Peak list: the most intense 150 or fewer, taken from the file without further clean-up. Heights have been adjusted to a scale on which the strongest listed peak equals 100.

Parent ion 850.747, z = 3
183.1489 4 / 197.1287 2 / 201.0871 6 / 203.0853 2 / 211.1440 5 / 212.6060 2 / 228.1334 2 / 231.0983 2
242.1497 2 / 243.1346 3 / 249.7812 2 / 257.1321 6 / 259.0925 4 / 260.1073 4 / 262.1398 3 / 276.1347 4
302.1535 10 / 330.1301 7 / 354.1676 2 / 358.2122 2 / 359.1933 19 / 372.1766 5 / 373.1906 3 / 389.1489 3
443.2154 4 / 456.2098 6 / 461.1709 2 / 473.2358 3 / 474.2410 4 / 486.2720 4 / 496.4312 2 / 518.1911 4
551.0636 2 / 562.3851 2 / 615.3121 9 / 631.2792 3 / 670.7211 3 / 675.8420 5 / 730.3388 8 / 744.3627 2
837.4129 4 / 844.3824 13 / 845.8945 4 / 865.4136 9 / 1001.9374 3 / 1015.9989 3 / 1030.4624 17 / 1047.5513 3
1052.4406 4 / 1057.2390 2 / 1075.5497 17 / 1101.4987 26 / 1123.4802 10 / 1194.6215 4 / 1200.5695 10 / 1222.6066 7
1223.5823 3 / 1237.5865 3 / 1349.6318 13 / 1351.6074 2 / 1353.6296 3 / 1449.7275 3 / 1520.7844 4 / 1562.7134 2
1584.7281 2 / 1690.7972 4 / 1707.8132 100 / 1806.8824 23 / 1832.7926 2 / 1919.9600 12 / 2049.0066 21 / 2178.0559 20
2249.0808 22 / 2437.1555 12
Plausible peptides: none found

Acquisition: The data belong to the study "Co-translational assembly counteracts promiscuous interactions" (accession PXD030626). Organism of origin: Saccharomyces cerevisiae. Sample conditions: material: affinity pull-down eluate. Digestion of the proteins employed trypsin. Note that the instrument was Orbitrap Fusion Lumos. Processing: isotope clusters collapsed and converted to charge 1; other peaks left as measured.